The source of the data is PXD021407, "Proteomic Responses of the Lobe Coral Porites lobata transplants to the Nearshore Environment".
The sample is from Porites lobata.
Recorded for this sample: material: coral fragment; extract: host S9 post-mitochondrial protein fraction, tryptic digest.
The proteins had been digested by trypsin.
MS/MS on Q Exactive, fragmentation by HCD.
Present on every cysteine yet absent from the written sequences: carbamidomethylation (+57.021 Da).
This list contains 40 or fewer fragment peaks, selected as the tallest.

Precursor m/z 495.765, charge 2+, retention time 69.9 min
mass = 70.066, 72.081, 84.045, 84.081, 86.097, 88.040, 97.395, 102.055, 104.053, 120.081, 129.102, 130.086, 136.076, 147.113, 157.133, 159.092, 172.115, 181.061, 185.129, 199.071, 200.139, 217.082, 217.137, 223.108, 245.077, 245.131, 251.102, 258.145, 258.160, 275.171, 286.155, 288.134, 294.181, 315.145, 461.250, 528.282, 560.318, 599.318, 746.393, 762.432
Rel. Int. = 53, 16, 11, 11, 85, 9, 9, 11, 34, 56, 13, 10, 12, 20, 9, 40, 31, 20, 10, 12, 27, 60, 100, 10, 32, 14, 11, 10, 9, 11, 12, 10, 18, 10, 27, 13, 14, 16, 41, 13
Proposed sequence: MLWVWQK - 99%
Calculated monoisotopic mass: 989.5157 Da
Cleavages seen: 5 of 6
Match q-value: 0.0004
From protein: Tyrosinase copper-binding domain-containing protein (PLOB_00027709, A0ABN8NRX3)
Protein positions: 337-343
Precursor neutral mass: 989.515 Da
Residues the ladder does not order: M1-L2
Fragment ions:
ion	m/z
V immonium	72.081
Q-17 immonium	84.045
K-17 immonium	84.081
L/I immonium	86.097
M immonium	104.053
y1-18	129.102
y1-17	130.086
y1	147.113
W immonium	159.092
a2	217.137
b2	245.131
y2-17	258.145
internal WV-28	258.160
y2	275.171
internal WV	286.155
internal WQ	315.145
y3	461.250
y4	560.318
y5	746.393